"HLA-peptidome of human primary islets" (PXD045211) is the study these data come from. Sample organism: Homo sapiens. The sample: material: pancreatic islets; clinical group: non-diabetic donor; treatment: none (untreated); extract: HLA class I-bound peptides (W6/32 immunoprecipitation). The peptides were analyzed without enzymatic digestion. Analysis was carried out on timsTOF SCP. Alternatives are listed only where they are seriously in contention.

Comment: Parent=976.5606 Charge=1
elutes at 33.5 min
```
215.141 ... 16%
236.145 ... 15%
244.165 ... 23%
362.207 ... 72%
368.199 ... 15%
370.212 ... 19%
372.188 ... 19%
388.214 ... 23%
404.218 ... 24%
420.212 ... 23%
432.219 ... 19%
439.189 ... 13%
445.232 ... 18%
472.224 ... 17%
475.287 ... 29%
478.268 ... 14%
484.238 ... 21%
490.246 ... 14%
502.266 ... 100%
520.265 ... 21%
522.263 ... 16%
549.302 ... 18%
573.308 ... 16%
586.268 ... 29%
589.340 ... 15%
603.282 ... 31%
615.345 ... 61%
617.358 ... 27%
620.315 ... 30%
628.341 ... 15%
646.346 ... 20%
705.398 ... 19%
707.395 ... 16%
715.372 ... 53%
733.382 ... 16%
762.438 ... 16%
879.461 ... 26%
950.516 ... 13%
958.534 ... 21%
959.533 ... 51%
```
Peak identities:
244.17	y2 +PK
388.21	y4 +GS
502.27	y5 +N
615.35	y6 +L
762.44	y7 +F
215.14	b2 +TL
362.21	b3 +F
475.29	b4 +L
589.34	b5 +N
646.35	b6 +G
733.38	b7 +S
370.21	y4-18
484.24	y5-18
628.34	b6-18
715.37	b7-18
705.40	a7
958.53	p-18
959.53	p-17
372.19	internal LNGS
432.22	internal FLNG
Suggested sequence: TLFLNGSPK (very strong, 99%)
Modifications: none | Chemical formula: C45H73N11O13 | Monoisotopic mass: 975.5389 Da | Explained intensity: 61% | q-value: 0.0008 | Order not shown by the fragments: T1-L2, P8-K9